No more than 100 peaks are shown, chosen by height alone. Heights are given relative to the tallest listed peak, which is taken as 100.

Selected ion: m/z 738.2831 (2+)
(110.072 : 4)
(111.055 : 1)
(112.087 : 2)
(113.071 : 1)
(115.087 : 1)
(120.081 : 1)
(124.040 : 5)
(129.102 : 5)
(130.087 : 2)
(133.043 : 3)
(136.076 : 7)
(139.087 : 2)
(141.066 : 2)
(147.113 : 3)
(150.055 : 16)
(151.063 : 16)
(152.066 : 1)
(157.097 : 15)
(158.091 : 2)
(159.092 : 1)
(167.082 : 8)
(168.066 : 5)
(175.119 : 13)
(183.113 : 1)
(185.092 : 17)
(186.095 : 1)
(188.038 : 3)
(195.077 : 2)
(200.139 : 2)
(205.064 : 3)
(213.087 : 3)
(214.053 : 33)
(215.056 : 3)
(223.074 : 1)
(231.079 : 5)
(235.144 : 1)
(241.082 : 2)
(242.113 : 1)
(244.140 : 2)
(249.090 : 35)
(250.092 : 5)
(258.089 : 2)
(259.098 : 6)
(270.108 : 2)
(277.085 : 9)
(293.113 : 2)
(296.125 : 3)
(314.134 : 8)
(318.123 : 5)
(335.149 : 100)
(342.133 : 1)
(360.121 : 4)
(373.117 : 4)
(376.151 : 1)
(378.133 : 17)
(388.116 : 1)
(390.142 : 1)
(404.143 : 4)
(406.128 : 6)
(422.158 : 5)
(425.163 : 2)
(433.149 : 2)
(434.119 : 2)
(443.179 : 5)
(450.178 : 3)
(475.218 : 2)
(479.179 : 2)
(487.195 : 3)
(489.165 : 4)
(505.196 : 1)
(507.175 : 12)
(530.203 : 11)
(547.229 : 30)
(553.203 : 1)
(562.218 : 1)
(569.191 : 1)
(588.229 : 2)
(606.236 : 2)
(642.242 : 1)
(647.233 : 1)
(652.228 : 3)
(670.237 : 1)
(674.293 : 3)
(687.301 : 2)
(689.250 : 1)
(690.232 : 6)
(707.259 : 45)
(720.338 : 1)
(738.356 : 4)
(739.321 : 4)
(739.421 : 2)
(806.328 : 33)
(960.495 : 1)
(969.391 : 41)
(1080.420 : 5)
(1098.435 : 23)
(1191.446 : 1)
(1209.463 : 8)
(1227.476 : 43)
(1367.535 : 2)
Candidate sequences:
- TM[+15.9949]EEYVC[+57.0215]PDC[+57.0215]R	99%
PTMs: oxidation on M2, carbamidomethylation on C7 and carbamidomethylation on C10 | Molecular formula: C58H90N16O23S3 | Explained intensity: 74% | Bond coverage: 9 of 10 | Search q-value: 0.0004
Peaks accounted for: y1 = 175.119 | y2 = 335.149 | y3 = 450.178 | y4 = 547.229 | y5 = 707.259 | y6 = 806.328 | y7 = 969.391 | y8 = 1098.435 | y9 = 1227.476 | b2 = 249.090 | b3 = 378.133 | b4 = 507.175 | b5 = 670.237 | y1-NH3 = 158.091 | y2-NH3 = 318.123 | y3-NH3 = 433.149 | y4-NH3 = 530.203 | y5-H2O = 689.250 | y5-NH3 = 690.232 | y8-H2O = 1080.420 | y9-H2O = 1209.463 | b2-CH4SO = 185.092 | b2-H2O = 231.079 | b3-CH4SO = 314.134 | b3-H2O = 360.121 | b4-CH4SO = 443.179 | b4-H2O = 489.165 | b5-CH4SO = 606.236 | b5-H2O = 652.228 | a4 = 479.179 | a5 = 642.242 | int PD = 213.087 | int C[+57.0215]P = 258.089 | int M[+15.9949]E = 277.085 | int EY = 293.113 | int C[+57.0215]PD = 373.117 | int M[+15.9949]EE-H2O = 388.116 | int EEY-H2O = 404.143 | int M[+15.9949]EE = 406.128 | int EEY = 422.158 | int M[+15.9949]EEY = 569.191 | imm R-NH3 = 112.087 | imm C(cam) = 133.043 | imm Y = 136.076 | b2-CH4SO isotope = 186.095 | b2 isotope = 250.092

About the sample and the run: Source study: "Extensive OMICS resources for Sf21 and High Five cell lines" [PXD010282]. Species listed for the study: Spodoptera frugiperda and Trichoplusia ni. The sample: strain: Sf21; material: cells; extract: tryptic peptides, high pH reversed-phase prefractionated; method: MaxQuant Andromeda peak list, HCD FTMS. Digestion was done with trypsin. These are deconvoluted peaks, so an ion of higher charge, the precursor included, can appear at its 1+ m/z.